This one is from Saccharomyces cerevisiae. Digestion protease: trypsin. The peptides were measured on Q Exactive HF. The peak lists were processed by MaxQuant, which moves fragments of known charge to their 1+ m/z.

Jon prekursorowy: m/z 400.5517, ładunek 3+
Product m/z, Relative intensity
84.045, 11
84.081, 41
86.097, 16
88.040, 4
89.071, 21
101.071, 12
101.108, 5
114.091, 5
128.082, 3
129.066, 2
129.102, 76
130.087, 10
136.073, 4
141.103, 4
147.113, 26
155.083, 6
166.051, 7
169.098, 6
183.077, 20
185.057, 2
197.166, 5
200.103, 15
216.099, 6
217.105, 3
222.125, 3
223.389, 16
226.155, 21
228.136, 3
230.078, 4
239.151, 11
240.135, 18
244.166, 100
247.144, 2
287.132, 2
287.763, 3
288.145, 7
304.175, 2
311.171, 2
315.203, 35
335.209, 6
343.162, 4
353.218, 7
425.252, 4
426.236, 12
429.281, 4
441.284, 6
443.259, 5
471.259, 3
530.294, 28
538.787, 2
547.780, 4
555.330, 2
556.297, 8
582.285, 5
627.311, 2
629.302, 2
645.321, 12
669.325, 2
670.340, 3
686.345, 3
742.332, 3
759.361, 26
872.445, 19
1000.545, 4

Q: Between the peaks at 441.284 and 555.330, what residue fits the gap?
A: The residue mass of asparagine (N) is 114.043, which matches the gap of 114.046.

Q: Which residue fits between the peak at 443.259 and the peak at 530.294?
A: With a residue mass of 87.032, serine (S) matches the gap of 87.035.

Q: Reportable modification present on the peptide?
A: Nope.

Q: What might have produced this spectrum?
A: {"AQKLNDSQAPK": "confident, 99%"}

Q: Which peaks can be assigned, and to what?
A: 244.17 y2, 129.10 y1-H2O, 84.08 immonium K-NH3, 315.20 y3, 530.29 y5, 147.11 y1, 759.36 y7, 226.16 y2-H2O, 183.08 b2-NH3, 872.45 y8, 86.10 immonium L/I, 200.10 b2, 645.32 y6, 101.07 immonium Q, 426.24 y4-NH3, 84.05 immonium Q-NH3, 130.09 y1-NH3, 556.30 y10-NH3++, 216.10 SQ internal, 169.10 AP internal, 441.28 b4, 443.26 y4, 101.11 immonium K, 230.08 ND internal, 1000.55 y9, 88.04 immonium D, 343.16 LND internal, 425.25 y4-H2O, 141.10 AP-CO internal, 742.33 y7-NH3, 228.14 LN internal, 471.26 KLND internal, 627.31 y6-H2O, 555.33 b5, 311.17 b3-NH3

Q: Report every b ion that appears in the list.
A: b2, b4 and b5.

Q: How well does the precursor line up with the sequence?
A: The computed m/z is 400.5508; the error is therefore +2.2 ppm.

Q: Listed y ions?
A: y1, y2, y3, y4, y5, y6, y7, y8 and y9.

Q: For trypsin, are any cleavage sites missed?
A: Cleavage was missed after K3, for a total of 1.